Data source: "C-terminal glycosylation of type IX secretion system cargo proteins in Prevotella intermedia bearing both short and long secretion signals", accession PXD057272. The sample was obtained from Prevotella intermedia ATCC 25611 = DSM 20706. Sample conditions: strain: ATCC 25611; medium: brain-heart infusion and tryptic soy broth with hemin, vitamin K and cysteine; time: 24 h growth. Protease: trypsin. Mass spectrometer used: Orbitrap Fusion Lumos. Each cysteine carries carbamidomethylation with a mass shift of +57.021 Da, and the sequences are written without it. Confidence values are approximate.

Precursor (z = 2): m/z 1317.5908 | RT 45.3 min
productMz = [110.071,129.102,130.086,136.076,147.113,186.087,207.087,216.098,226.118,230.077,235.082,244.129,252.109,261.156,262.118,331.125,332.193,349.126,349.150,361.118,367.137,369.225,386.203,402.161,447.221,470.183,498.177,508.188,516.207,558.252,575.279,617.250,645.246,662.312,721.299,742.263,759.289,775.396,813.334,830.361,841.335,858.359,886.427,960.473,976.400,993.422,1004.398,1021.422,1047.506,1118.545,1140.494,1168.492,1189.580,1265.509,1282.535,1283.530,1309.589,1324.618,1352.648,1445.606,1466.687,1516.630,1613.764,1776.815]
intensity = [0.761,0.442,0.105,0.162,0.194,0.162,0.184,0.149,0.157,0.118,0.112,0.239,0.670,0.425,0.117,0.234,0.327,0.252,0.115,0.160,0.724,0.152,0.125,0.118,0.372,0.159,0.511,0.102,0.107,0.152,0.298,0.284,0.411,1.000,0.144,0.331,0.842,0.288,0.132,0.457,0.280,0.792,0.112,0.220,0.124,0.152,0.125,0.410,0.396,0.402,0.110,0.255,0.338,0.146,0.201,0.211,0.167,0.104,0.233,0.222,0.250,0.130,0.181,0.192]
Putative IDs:
1. HNDMFNVYFNYAASGQISQDANK, very high, 99%
Mods: none; Formula: C115H164N32O38S; Monoisotopic mass: 2633.1605 Da; Explained intensity: 93%; Cleavages seen: 20 of 22; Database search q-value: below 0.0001
Marked peaks: 110.071 -> imm H | 129.102 -> y(1)-H2O | 130.086 -> y(1)-NH3 | 136.076 -> imm Y | 147.113 -> y(1) | 186.087 -> GQ internal | 216.098 -> SQ internal | 230.077 -> ND internal | 235.082 -> b(2)-NH3 | 244.129 -> y(2)-NH3 | 252.109 -> b(2) | 261.156 -> y(2) | 262.118 -> FN internal | 331.125 -> SQD internal | 332.193 -> y(3) | 349.126 -> b(3)-H2O | 349.150 -> NYA internal | 361.118 -> NDM internal | 367.137 -> b(3) | 386.203 -> SGQI internal | 402.161 -> SQDA internal | 447.221 -> y(4) | 470.183 -> a(4) | 498.177 -> b(4) | 508.188 -> NDMF internal | 558.252 -> y(5)-NH3 | 575.279 -> y(5) | 617.250 -> a(5) | 645.246 -> b(5) | 662.312 -> y(6) | 742.263 -> b(6)-NH3 | 759.289 -> b(6) | 775.396 -> y(7) | 830.361 -> a(7) | 841.335 -> b(7)-NH3 | 858.359 -> b(7) | 886.427 -> y(8)-NH3 | 960.473 -> y(9) | 993.422 -> a(8) | 1004.398 -> b(8)-NH3 | 1021.422 -> b(8) | 1047.506 -> y(10) | 1118.545 -> y(11) | 1140.494 -> a(9) | 1168.492 -> b(9) | 1189.580 -> y(12) | 1265.509 -> b(10)-NH3 | 1282.535 -> b(10) | 1283.530 -> b(10) 13C | 1352.648 -> y(13) | 1445.606 -> b(11) | 1466.687 -> y(14) | 1516.630 -> b(12) | 1613.764 -> y(15) | 1776.815 -> y(16)